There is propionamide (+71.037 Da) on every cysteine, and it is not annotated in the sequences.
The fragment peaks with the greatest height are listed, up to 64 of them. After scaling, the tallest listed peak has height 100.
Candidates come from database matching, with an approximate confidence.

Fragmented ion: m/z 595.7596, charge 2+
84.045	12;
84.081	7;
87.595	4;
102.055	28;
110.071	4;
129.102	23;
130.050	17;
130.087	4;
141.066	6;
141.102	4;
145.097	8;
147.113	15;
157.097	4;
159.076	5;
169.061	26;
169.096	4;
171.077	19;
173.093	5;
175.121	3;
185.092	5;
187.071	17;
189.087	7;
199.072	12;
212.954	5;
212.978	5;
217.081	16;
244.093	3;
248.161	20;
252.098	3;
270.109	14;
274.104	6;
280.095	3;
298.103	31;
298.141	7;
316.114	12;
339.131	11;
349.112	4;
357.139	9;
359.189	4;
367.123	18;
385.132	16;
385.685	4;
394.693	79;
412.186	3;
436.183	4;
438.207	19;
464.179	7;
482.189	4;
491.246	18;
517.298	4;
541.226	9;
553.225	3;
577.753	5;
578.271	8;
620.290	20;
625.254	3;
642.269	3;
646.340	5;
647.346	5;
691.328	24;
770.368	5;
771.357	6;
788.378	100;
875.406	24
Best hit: EGESPAENETK
Match confidence: 99%
Molecular formula: C47H75N13O23
Cleavages seen: 8 of 10
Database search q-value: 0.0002
Protein match: SDPR protein (CAVIN2, Q17QZ6)
Precursor neutral mass: 1189.505 Da
Order not shown by the fragments: E1-G2, N8-E9
Fragment annotation: 84.05 imm. E-H2O, 84.08 imm. K-NH3, 102.06 a1, 129.10 y1-H2O, 130.09 y1-NH3, 141.10 int(PA-CO), 147.11 y1, 157.10 int(SP-CO), 159.08 a2, 169.06 b2-H2O, 169.10 int(PA), 185.09 int(SP), 187.07 b2, 189.09 int(ES-CO), 199.07 int(ES-H2O), 217.08 int(ES), 244.09 int(EN), 248.16 y2, 274.10 int(GES), 298.10 b3-H2O, 298.14 int(PAE), 316.11 b3, 359.19 y3-H2O, 385.13 b4-H2O, 385.69 y7-H2O²⁺, 394.69 y7²⁺, 412.19 int(PAEN), 438.21 y8²⁺, 482.19 b5-H2O, 491.25 y4, 541.23 int(PAENE), 553.23 b6-H2O, 620.29 y5, 642.27 int(PAENET), 691.33 y6, 770.37 y7-H2O, 771.36 y7-NH3, 788.38 y7, 875.41 y8

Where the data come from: The sample originates from Bos taurus. Experimental condition: strain: German Holstein; material: kidney cortex and medulla; medium: total mixed ration, 15% crude protein. Proteins were subjected to digestion with trypsin. Instrument for these spectra: Q Exactive HF.